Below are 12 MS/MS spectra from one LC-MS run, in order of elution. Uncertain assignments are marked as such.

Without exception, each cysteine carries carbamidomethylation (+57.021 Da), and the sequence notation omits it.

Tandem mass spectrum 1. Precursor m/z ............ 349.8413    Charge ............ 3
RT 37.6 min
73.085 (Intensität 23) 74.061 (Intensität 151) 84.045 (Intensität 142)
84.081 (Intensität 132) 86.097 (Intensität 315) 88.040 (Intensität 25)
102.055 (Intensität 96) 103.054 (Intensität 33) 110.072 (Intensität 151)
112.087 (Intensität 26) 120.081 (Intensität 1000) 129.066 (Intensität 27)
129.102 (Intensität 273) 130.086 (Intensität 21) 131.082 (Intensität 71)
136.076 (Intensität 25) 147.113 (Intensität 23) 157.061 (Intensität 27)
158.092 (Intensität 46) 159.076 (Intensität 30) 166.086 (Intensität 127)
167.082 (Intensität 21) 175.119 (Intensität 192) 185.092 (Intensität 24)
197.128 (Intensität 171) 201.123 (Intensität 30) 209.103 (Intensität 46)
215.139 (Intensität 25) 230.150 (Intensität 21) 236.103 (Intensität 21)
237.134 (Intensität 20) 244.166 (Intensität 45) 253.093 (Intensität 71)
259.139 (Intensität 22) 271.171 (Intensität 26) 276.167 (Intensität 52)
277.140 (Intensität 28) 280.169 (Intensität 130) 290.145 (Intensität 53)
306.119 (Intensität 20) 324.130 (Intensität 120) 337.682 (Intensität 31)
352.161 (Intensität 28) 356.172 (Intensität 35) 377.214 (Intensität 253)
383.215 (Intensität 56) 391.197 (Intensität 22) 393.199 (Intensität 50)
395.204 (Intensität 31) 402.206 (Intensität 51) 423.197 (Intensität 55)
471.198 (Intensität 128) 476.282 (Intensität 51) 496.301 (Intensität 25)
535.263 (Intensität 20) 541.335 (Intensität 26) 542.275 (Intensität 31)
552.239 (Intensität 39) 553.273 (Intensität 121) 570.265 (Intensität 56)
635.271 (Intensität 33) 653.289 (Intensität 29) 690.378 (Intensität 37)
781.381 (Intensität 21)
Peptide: TKADHVETF
Estimated probability: 45%
Neutral mass: 1046.502 Da
Labelled peaks: [(74.061, "a1"), (84.045, "imm. E-H2O"), (84.081, "imm. K-NH3"), (88.040, "imm. D"), (102.055, "imm. E"), (110.072, "imm. H"), (120.081, "imm. F"), (166.086, "y1"), (230.150, "b2"), (277.140, "b5++"), (324.130, "internal-ADH"), (352.161, "internal-DHV"), (391.197, "b7++"), (423.197, "internal-ADHV"), (535.263, "b5-H2O"), (553.273, "b5"), (781.381, "b7")]

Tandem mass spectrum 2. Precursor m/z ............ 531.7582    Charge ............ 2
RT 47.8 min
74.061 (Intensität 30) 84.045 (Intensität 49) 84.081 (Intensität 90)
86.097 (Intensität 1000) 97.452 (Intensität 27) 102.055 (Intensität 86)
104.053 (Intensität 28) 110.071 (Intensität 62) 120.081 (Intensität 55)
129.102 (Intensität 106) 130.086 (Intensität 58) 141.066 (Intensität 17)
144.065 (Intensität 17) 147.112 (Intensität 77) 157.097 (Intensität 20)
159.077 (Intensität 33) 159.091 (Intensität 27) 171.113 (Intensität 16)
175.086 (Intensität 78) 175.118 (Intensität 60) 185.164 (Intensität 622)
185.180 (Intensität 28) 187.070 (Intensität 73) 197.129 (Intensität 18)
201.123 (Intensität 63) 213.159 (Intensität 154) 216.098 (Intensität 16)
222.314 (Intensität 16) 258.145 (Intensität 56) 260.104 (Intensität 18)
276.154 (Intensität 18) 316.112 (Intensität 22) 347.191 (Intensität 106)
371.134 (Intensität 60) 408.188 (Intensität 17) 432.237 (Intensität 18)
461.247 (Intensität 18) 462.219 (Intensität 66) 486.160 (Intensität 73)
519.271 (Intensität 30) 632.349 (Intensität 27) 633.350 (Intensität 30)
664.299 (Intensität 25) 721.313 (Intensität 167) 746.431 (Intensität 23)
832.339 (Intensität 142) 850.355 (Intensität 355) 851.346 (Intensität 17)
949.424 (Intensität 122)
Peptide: IVEGW(+15.99)DAEK
Estimated probability: 75%
Neutral mass: 1061.502 Da
Labelled peaks: [(84.045, "imm. E-H2O"), (84.081, "imm. K-NH3"), (86.097, "imm. L/I"), (102.055, "imm. E"), (129.102, "y1-H2O"), (130.086, "y1-NH3"), (147.112, "y1"), (159.077, "internal-EG-CO"), (159.091, "imm. W"), (185.164, "a2"), (187.070, "internal-EG"), (213.159, "b2"), (258.145, "y2-H2O"), (260.104, "internal-GW(+15.99)"), (276.154, "y2"), (316.112, "internal-DAE"), (347.191, "y3"), (462.219, "y4"), (721.313, "y6"), (832.339, "y7-H2O"), (850.355, "y7"), (949.424, "y8")]

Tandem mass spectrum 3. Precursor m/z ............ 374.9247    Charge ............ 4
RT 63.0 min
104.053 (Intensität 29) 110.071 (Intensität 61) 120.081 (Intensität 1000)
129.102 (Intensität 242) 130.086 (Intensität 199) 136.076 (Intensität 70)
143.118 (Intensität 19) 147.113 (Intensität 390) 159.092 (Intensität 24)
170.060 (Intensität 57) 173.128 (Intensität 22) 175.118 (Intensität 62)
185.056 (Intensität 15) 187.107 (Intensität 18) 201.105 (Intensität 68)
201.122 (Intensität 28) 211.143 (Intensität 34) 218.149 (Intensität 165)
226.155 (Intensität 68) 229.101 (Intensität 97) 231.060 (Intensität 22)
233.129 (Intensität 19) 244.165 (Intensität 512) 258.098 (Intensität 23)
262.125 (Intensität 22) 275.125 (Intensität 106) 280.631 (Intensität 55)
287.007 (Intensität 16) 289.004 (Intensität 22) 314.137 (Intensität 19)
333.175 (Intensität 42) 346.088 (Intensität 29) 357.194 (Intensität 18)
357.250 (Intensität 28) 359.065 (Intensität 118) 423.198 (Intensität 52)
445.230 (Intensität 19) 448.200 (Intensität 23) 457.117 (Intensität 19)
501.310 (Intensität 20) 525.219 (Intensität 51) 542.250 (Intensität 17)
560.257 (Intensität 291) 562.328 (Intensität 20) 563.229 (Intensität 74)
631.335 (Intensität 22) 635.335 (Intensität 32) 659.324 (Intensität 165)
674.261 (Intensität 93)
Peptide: HHGLDVFQDDDAK
Estimated probability: 99%
Precursor mass error: +0.3 ppm
Neutral mass: 1495.670 Da
Termini: one end was not made by the enzyme
Stretches of unproven order: G3-L4, F7-Q8
Labelled peaks: [(110.071, "imm. H"), (120.081, "imm. F"), (129.102, "y1-H2O"), (130.086, "y1-NH3"), (147.113, "y1"), (201.122, "y2-NH3"), (218.149, "y2"), (231.060, "internal-DD"), (275.125, "b2"), (280.631, "b5++"), (314.137, "b3-H2O"), (333.175, "y3"), (346.088, "internal-DDD"), (423.198, "internal-HGLD"), (445.230, "b4"), (448.200, "y4"), (542.250, "b5-H2O"), (560.257, "b5"), (563.229, "y5"), (659.324, "b6"), (674.261, "y6-NH3")]

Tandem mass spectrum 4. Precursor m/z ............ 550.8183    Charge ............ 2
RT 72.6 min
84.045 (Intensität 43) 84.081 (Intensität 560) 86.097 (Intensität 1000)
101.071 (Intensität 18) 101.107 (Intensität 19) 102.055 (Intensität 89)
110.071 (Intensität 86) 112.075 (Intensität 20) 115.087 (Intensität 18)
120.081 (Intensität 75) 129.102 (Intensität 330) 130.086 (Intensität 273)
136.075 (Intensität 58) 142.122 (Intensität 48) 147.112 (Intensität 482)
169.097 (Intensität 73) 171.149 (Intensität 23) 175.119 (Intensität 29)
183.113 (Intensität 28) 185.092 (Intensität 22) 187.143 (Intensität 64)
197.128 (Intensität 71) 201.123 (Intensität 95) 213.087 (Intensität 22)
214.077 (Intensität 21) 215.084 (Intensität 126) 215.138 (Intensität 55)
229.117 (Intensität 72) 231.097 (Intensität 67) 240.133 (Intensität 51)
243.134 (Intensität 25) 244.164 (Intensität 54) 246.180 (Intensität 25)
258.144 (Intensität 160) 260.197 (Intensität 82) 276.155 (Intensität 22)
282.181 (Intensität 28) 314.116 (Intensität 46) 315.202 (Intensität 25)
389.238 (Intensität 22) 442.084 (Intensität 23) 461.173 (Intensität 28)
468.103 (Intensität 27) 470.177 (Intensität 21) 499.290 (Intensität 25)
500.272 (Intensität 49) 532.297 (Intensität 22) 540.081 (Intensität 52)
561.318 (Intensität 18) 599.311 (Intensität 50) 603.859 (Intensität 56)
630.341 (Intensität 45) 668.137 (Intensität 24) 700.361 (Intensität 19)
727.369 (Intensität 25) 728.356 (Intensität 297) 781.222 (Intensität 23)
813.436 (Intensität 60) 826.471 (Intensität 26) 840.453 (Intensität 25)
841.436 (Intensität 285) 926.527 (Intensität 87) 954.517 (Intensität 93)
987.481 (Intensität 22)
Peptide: (+43.01)-ITNINELLK
Estimated probability: 90%
Precursor mass error: -1.5 ppm
Neutral mass: 1099.622 Da
Stretches of unproven order: I1-T2, N3-N5
Labelled peaks: [(84.045, "imm. E-H2O"), (84.081, "imm. K-NH3"), (86.097, "imm. L/I"), (101.107, "imm. K"), (102.055, "imm. E"), (129.102, "a1"), (130.086, "y1-NH3"), (147.112, "y1"), (215.138, "internal-EL-CO"), (240.133, "b2-H2O"), (243.134, "internal-EL"), (258.144, "b2"), (260.197, "y2"), (599.311, "b5"), (700.361, "a6"), (728.356, "b6"), (826.471, "y7-NH3"), (841.436, "b7"), (926.527, "y8-H2O"), (954.517, "b8")]

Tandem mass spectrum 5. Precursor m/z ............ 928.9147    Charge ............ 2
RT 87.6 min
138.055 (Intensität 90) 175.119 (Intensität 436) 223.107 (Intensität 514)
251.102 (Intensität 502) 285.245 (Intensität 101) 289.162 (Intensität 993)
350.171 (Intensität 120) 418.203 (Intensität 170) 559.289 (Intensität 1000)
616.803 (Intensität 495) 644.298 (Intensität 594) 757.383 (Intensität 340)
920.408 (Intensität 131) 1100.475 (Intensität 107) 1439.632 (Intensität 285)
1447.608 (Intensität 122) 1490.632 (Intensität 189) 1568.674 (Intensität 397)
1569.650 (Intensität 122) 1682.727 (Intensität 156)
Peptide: SYVCDDGFRIPEENR
Estimated probability: 99%
Precursor mass error: -0.6 ppm
Neutral mass: 1855.815 Da
Termini: one end was not made by the enzyme
Stretches of unproven order: S1-Y2, C4-D5, G7-R9, P11-E12
Labelled peaks: [(175.119, "y1"), (223.107, "a2"), (251.102, "b2"), (289.162, "y2"), (350.171, "b3"), (418.203, "y3"), (559.289, "y9++"), (616.803, "y10++"), (644.298, "y5"), (757.383, "y6"), (920.408, "precursor-NH3++"), (1439.632, "b12"), (1490.632, "y12-NH3"), (1568.674, "b13"), (1682.727, "b14")]

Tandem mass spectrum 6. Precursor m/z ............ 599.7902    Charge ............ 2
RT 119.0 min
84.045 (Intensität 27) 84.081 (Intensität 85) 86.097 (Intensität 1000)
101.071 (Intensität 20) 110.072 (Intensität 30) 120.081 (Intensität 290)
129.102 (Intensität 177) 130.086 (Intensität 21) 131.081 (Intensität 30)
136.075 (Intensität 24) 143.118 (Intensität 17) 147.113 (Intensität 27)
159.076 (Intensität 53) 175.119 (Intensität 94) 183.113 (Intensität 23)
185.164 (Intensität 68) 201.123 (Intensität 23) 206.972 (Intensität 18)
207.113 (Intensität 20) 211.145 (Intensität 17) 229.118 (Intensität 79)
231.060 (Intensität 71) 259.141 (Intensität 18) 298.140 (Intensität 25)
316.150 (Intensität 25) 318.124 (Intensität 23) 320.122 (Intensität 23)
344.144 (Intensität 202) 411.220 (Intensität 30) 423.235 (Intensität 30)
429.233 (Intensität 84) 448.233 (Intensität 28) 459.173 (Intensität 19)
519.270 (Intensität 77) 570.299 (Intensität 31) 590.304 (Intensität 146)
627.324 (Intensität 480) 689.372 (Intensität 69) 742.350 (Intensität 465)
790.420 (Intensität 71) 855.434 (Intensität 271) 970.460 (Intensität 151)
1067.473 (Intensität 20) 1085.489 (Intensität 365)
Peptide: LN(+0.98)DIDGFFTR
Estimated probability: 99%
Precursor mass error: -0.6 ppm
Neutral mass: 1197.566 Da
Stretches of unproven order: F8-T9
Labelled peaks: [(86.097, "imm. L/I"), (120.081, "imm. F"), (175.119, "y1"), (201.123, "a2"), (229.118, "b2"), (231.060, "internal-N(+0.98)D"), (259.141, "y2-NH3"), (316.150, "a3"), (320.122, "internal-DGF"), (344.144, "b3"), (423.235, "y3"), (459.173, "internal-N(+0.98)DID"), (570.299, "y4"), (627.324, "y5"), (742.350, "y6"), (855.434, "y7"), (970.460, "y8"), (1067.473, "y9-H2O"), (1085.489, "y9")]

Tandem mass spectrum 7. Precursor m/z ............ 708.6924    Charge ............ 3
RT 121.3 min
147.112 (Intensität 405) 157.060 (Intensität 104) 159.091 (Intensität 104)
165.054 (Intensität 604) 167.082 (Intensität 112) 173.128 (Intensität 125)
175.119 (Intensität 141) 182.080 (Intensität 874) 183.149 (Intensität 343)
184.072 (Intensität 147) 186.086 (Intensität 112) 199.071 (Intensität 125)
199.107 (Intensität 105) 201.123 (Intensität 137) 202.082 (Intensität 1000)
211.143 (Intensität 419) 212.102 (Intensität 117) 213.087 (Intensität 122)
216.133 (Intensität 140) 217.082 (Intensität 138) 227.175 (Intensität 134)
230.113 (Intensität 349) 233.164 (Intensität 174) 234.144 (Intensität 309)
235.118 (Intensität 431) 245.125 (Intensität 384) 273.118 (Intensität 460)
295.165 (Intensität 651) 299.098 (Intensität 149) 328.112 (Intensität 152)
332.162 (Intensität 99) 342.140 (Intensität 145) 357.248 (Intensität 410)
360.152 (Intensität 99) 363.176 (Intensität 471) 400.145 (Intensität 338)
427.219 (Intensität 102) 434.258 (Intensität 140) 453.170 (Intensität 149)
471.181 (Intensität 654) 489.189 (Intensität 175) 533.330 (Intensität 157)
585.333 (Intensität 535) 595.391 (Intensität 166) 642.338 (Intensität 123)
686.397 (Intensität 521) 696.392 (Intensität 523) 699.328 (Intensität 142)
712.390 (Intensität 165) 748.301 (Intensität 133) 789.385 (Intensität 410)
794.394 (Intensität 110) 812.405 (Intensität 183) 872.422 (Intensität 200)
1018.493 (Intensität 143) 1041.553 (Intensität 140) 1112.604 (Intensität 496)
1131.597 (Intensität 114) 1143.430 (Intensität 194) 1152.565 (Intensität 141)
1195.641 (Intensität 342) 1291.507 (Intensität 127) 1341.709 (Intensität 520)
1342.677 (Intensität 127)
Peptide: SGGASEPLLPHQPSLETQLY
Estimated probability: 90%
Precursor mass error: +0.9 ppm
Neutral mass: 2123.055 Da
Termini: one end was not made by the enzyme
Stretches of unproven order: S1-G3, P7-L8, P10-Q18
Labelled peaks: [(182.080, "y1"), (184.072, "b3-H2O"), (186.086, "internal-GGA"), (202.082, "b3"), (245.125, "a4"), (273.118, "b4"), (295.165, "y2"), (342.140, "b5-H2O"), (360.152, "b5"), (363.176, "internal-PHQ"), (427.219, "internal-SEPL"), (471.181, "b6-H2O"), (489.189, "b6"), (686.397, "internal-PLLPHQ"), (699.328, "b8"), (794.394, "b9-H2O"), (812.405, "b9")]

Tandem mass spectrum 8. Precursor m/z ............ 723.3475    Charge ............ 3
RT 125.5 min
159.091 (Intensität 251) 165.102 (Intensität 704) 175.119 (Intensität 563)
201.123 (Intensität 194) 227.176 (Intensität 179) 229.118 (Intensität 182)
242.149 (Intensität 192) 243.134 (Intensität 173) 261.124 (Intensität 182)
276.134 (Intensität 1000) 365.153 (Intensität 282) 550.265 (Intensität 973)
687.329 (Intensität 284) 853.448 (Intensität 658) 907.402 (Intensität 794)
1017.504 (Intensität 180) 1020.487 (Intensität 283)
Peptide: FQLQEEEELLGYHPYDR isolated at M+2
Estimated probability: 90%
Neutral mass: 2167.021 Da (M+2 peak)
Stretches of unproven order: F1-Q2, L3-L9, G11-Y12, P14-D16
Labelled peaks: [(175.119, "y1"), (227.176, "internal-LL"), (242.149, "internal-QL"), (243.134, "internal-EL"), (261.124, "internal-PY"), (276.134, "b2"), (550.265, "y4"), (687.329, "y5"), (907.402, "y7"), (1020.487, "y8")]

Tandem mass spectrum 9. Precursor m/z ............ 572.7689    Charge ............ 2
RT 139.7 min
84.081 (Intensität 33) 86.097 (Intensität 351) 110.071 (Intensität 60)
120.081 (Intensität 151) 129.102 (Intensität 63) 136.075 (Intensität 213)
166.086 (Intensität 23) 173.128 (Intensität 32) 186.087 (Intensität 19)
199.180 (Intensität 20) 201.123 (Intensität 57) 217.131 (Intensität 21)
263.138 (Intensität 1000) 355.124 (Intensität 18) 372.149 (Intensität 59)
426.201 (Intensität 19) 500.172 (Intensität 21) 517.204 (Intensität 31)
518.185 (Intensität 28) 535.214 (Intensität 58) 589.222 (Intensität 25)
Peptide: LSFDNAAYPF
Estimated probability: 60%
Neutral mass: 1143.523 Da
Labelled peaks: [(86.097, "imm. L/I"), (120.081, "imm. F"), (136.075, "imm. Y"), (166.086, "y1"), (173.128, "a2"), (186.087, "internal-NA"), (201.123, "b2"), (263.138, "y2"), (372.149, "internal-DNAA"), (426.201, "y3")]

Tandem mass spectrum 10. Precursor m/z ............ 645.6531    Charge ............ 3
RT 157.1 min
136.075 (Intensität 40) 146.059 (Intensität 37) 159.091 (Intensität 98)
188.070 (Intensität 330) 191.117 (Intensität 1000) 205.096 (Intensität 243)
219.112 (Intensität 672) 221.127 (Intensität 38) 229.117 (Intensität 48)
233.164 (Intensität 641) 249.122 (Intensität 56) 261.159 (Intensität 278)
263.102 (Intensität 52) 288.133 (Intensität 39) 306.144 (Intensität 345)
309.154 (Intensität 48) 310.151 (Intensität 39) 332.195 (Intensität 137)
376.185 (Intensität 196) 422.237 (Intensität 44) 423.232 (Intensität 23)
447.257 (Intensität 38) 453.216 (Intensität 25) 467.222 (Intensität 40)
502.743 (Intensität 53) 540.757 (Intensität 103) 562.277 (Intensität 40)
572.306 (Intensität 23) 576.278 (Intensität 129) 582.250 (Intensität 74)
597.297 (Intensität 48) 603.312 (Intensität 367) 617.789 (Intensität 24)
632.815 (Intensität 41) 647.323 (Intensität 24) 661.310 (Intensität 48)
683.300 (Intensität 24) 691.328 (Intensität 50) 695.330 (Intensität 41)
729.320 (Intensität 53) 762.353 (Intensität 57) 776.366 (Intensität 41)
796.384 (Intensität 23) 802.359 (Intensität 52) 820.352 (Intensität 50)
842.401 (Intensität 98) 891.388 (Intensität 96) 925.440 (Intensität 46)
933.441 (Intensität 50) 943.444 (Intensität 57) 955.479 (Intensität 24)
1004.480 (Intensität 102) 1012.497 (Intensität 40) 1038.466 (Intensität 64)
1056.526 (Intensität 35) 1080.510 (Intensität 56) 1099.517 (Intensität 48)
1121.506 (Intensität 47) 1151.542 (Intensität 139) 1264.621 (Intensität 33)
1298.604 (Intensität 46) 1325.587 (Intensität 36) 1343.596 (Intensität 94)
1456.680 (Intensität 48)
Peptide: AFIFIDESHITHAFTW
Estimated probability: 99%
Precursor mass error: +0.6 ppm
Neutral mass: 1933.937 Da
Termini: one end was not made by the enzyme
Stretches of unproven order: A1-F2, D6-S8, H9-I10, H12-A13
Labelled peaks: [(159.091, "imm. W"), (191.117, "a2"), (205.096, "y1"), (219.112, "b2"), (221.127, "internal-FT-CO"), (229.117, "internal-ID"), (233.164, "internal-FI-CO"), (249.122, "internal-FT"), (261.159, "internal-FI"), (288.133, "y2-H2O"), (306.144, "y2"), (310.151, "internal-THA"), (332.195, "b3"), (376.185, "internal-FID"), (423.232, "internal-ITHA"), (453.216, "y3"), (467.222, "internal-ESHI"), (661.310, "y5"), (762.353, "y6"), (1012.497, "y8"), (1325.587, "y11-H2O"), (1343.596, "y11"), (1456.680, "y12")]

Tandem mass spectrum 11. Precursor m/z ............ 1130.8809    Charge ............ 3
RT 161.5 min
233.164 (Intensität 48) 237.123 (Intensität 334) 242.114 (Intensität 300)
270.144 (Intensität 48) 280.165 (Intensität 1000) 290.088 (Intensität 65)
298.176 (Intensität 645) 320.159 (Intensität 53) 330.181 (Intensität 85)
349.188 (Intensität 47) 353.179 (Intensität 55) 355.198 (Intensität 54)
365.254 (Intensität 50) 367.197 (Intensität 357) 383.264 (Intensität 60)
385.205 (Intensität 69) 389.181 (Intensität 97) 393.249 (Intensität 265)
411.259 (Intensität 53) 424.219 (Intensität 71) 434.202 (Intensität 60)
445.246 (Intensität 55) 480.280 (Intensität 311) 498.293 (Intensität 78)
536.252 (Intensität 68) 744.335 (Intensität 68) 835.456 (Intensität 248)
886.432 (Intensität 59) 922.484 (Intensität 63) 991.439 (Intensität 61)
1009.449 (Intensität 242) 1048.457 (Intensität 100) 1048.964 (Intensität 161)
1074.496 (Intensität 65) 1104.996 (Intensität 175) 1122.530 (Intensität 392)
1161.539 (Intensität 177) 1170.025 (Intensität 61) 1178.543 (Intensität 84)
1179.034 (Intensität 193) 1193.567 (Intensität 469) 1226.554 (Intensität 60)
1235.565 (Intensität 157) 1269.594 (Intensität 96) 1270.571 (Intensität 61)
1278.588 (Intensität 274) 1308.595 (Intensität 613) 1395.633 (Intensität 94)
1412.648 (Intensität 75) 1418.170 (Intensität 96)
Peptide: FATNFYQHLADSKNDNDNIFLSPLSISTAF
Estimated probability: 99%
Precursor mass error: +0.1 ppm
Neutral mass: 3389.621 Da
Termini: one end was not made by the enzyme
Stretches of unproven order: F1-T3, F5-Y6, Q7-H8, K13-D17, P23-T28, A29-F30
Labelled peaks: [(237.123, "y2"), (280.165, "internal-LSP-H2O"), (298.176, "internal-LSP"), (320.159, "b3"), (385.205, "internal-SPLS"), (411.259, "internal-LSPL"), (434.202, "b4"), (445.246, "internal-FLSP"), (498.293, "internal-PLSIS"), (744.335, "b6"), (835.456, "y8"), (922.484, "y9"), (991.439, "b17++"), (1009.449, "b8"), (1048.457, "b18++"), (1048.964, "b18++ M+1"), (1104.996, "b19++"), (1122.530, "b9"), (1170.025, "b20-NH3++"), (1178.543, "b20++"), (1179.034, "b20++ M+1"), (1193.567, "b10"), (1226.554, "b21-NH3++"), (1269.594, "b22-H2O++"), (1278.588, "b22++"), (1308.595, "b11"), (1395.633, "b12"), (1418.170, "b25-H2O++")]

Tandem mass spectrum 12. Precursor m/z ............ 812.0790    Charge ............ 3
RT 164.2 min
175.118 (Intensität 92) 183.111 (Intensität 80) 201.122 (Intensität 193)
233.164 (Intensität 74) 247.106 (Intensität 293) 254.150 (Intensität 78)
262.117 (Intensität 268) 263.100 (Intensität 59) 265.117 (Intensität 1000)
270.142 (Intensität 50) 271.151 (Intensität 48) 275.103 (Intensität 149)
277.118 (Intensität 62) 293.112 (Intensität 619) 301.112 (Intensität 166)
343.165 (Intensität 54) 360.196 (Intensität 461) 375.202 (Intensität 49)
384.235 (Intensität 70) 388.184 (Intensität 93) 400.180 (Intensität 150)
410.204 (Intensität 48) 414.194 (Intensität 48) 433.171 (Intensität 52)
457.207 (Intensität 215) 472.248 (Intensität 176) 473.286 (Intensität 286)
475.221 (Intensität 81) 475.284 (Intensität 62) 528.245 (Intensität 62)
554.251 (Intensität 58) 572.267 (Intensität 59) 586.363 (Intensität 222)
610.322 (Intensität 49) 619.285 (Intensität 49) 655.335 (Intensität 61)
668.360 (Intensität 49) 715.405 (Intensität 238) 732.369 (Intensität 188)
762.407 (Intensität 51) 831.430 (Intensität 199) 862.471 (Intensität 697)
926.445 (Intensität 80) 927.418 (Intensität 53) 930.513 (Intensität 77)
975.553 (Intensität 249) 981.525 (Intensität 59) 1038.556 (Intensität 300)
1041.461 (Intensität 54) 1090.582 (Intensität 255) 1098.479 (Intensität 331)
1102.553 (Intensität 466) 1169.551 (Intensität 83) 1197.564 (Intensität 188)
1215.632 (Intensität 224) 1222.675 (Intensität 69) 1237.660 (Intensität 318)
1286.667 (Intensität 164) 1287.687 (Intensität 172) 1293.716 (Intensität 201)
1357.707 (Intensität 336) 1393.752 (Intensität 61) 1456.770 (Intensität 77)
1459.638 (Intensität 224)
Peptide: EYISAIDN(+0.98)AVAALGDVVLM(+15.99)HTSK
Estimated probability: 75%
Alternative assignments: EYISAIDNAVAALGDVVLM(+15.99)HTSK isolated at M+1, probability 15%
Neutral mass: 2433.215 Da
Labelled peaks under the best match: [(265.117, "a2"), (275.103, "b2-H2O"), (293.112, "b2"), (360.196, "internal-VLM(+15.99)"), (388.184, "b3-H2O"), (472.248, "y4"), (475.221, "b4-H2O"), (619.285, "y5"), (732.369, "y6"), (831.430, "y7"), (930.513, "y8"), (981.525, "y9-CH4SO"), (1038.556, "y10-CH4SO"), (1102.553, "y10"), (1215.632, "y11"), (1222.675, "y12-CH4SO"), (1286.667, "y12"), (1293.716, "y13-CH4SO"), (1357.707, "y13"), (1456.770, "y14")]

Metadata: The digestion used trypsin. The instrument in this experiment was Q Exactive Plus.